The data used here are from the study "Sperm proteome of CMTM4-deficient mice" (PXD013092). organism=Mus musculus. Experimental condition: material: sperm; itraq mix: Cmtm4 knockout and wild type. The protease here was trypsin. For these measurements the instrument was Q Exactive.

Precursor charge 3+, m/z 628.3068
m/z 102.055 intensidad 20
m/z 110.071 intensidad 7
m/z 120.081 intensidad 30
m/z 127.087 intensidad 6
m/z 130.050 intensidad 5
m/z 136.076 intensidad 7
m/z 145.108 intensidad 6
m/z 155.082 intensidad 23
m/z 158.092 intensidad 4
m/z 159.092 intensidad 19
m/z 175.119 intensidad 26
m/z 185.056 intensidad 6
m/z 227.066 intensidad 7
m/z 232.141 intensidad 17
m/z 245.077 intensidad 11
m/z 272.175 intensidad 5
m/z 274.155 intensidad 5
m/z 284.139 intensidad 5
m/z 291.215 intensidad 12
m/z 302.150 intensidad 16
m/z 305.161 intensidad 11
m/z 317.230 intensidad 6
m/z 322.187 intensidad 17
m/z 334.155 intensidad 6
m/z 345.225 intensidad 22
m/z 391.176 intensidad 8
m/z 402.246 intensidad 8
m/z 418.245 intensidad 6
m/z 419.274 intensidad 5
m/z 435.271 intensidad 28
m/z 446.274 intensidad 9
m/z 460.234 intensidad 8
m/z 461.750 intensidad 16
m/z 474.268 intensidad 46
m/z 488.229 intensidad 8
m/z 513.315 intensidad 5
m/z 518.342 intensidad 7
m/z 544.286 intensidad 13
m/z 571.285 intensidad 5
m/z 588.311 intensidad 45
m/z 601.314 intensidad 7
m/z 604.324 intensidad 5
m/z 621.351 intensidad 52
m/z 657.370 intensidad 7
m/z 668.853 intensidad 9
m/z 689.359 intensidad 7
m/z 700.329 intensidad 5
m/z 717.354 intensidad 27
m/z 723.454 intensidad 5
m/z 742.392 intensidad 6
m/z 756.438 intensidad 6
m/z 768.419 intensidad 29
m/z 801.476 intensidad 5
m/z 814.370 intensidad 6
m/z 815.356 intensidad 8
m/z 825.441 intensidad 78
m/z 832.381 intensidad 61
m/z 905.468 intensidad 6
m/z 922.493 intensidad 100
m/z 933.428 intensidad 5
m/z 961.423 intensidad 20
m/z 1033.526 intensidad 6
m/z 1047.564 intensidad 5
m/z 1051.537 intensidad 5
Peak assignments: 102.055 [imm E], 120.081 [imm F], 127.087 [int PG-28], 145.108 [intact tag], 155.082 [int PG], 158.092 [y1-17], 159.092 [imm W], 175.119 [y1], 227.066 [int ED-18], 232.141 [b1], 245.077 [int ED], 302.150 [int PGF], 305.161 [y2-17], 317.230 [a2], 322.187 [y2], 334.155 [int FW], 345.225 [b2], 391.176 [int GFW], 418.245 [y3-17], 435.271 [y3], 446.274 [a3], 461.750 [y7^2+], 474.268 [b3], 488.229 [int PGFW], 571.285 [b4-17], 588.311 [b4], 601.314 [int PGFWL], 604.324 [y4-17], 621.351 [y4], 689.359 [a5], 700.329 [b5-17], 717.354 [b5], 768.419 [y5], 814.370 [b6-18], 815.356 [b6-17], 825.441 [y6], 832.381 [b6], 905.468 [y7-17], 922.493 [y7], 933.428 [a7], 961.423 [b7], 1033.526 [y8-18], 1051.537 [y8]
Leading candidate: (itraq4)-SLENEDEPGFWLFR
Estimated confidence: 0.99
Could also be: none found
Monoisotopic mass: 1881.9019 Da
Precursor error: -1.8 ppm
Explained intensity: 86%
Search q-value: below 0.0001
Neutral mass: 1881.899 Da
Residues whose order the peaks leave open: none